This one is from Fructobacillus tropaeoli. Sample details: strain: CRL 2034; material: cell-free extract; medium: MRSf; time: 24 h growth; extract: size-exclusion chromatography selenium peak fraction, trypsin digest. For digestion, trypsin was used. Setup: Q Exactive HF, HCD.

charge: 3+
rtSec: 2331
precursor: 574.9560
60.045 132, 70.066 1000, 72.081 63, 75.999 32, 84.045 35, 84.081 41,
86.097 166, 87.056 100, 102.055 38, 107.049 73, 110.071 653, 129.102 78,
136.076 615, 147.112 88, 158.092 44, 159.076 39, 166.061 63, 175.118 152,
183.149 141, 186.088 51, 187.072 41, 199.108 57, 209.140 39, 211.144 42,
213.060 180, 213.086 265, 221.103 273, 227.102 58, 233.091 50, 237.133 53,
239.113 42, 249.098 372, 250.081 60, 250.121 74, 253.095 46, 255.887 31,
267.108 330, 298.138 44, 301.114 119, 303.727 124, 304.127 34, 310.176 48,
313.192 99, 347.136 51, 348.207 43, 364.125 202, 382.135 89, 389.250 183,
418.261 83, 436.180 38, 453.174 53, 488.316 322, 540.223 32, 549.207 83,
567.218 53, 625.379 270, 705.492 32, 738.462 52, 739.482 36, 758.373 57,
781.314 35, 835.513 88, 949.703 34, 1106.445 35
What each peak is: {"Imm-S": 60.05, "Imm-P": 70.07, "Imm-V": 72.08, "Imm-E-H2O": 84.05, "Imm-L/I": 86.10, "Imm-N": 87.06, "a1": 102.06, "Imm-H": 110.07, "Imm-Y": 136.08, "y1-NH3": 158.09, "internal SA": 159.08, "y1": 175.12, "internal PL-CO": 183.15, "internal AN": 186.09, "internal DA": 187.07, "internal HV-CO": 209.14, "internal PL": 211.14, "internal HV": 237.13, "a2": 239.11, "b2-H2O": 249.10, "internal HD": 253.10, "b2": 267.11, "internal DAN": 301.11, "y5++": 313.19, "b3-H2O": 364.13, "b3": 382.14, "y3": 389.25, "y7++": 418.26, "internal ANYS": 436.18, "b4": 453.17, "y4": 488.32, "b5-H2O": 549.21, "b5": 567.22, "y5": 625.38, "y6": 738.46, "y7": 835.51}
Interpretation: EHDANYSAPLHVTLR
Probability correct: 99%
Other candidates: none
Chemical formula: C75H115N23O24 | Calculated monoisotopic mass: 1721.8485 Da | Mass error: -1.4 ppm | Matched intensity: 74% | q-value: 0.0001 | Source protein: DNA-directed RNA polymerase subunit beta (rpoB, A0A3F3HHE0) | Precursor neutral mass: 1721.846 Da | Order taken from the database: E1-H2, Y6-A8, T13-L14